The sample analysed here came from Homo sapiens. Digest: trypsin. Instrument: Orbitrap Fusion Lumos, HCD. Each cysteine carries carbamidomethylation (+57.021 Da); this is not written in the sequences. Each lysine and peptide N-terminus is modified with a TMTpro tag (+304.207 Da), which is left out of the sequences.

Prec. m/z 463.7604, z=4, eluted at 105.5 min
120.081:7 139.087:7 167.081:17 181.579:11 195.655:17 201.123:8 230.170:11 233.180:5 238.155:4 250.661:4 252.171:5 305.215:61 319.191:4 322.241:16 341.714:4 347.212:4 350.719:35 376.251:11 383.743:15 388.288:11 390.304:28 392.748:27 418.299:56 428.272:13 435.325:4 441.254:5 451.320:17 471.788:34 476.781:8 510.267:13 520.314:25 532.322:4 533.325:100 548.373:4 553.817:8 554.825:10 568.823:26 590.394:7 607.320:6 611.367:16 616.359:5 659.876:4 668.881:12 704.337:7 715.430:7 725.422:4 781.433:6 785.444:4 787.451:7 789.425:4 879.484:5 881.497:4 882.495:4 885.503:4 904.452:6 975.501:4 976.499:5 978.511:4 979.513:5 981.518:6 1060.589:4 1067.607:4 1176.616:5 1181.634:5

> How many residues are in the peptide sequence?
A total of 10 residues.

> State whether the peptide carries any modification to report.
Yes, specifically phosphorylation on S4.

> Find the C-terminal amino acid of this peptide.
K = lysine.

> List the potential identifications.
1) IDIS(+79.97)PSTFRK [99%]

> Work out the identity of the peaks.
b2 533.33, whole tag 305.22, b1 418.30, y5 2+ 471.79, a1 390.30, y6 2+ 520.31, y1 451.32, y8-H3PO4 2+ 611.37, y4 2+ 428.27, y9-H3PO4 2+ 668.88, y7-H3PO4 2+ 554.83, y2-NH3 590.39, Imm-F 120.08, b4-H3PO4 715.43, y3 3+ 252.17, y6 3+ 347.21

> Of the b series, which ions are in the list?
b1 and b2.

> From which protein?
Thyroid hormone receptor-associated protein 3 (THRAP3, Q9Y2W1), residues 679 to 688.

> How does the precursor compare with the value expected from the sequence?
Expected m/z 463.7611; deviation -1.5 ppm.

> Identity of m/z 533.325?
It is b2 at m/z 533.325: the first 2 residues (ID), charge 1+.